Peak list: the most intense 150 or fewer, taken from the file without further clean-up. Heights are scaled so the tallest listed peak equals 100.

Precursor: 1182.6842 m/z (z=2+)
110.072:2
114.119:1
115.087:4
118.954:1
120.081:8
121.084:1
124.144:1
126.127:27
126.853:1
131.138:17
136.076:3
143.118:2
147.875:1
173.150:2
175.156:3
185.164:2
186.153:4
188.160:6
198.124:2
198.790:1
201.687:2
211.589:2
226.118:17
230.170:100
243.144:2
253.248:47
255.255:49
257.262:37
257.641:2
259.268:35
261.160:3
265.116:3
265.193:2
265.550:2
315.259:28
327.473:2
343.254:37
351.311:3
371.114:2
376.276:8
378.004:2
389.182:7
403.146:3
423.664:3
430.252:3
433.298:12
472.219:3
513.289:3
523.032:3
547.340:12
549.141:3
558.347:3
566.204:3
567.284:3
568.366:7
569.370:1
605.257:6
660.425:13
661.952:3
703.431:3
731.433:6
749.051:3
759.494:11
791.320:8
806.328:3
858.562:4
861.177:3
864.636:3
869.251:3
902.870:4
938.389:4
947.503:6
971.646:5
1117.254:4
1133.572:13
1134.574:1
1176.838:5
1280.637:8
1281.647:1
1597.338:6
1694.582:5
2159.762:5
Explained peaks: y(1) at 376.276; y(2) at 433.298; y(3) at 547.340; y(4) at 660.425; y(5) at 759.494; y(6) at 858.562; y(7) at 971.646; b(1) at 343.254; b(3) at 568.366; b(4) at 731.433; b(6) at 947.503; b(8) at 1133.572; b(9) at 1280.637; a(1) at 315.259; a(4) at 703.431; internal PQY at 389.182; internal TDAD at 403.146; internal PQYTD at 605.257; Imm-F at 120.081; Imm-Y at 136.076; intact tag at 230.170; tag reporter at 126.127; tag reporter at 131.138; Imm-F M+1 at 121.084; b(3) M+1 at 569.370; b(8) M+1 at 1134.574; b(9) M+1 at 1281.647
Potential peptides: {"(+229.16)-LPQYTDADFILVVLNGK(+229.16)": 0.99}
Modifications: a TMT 6/10/11-plex tag on the N-terminus and a TMT 6/10/11-plex tag on K17; Calculated monoisotopic mass: 2363.3506 Da; Error: +1.4 ppm; Matched intensity: 51%; Backbone bonds with an ion: 13 of 16; Observed mass: 2363.354 Da; Residues whose order the peaks leave open: P2-Q3, T5-D6, A7-D8

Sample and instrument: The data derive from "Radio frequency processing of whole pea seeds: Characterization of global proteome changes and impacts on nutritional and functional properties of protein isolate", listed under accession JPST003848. Species sampled: Lathyrus oleraceus subsp. oleraceus. Cleavage enzyme: trypsin. Source instrument: Q Exactive.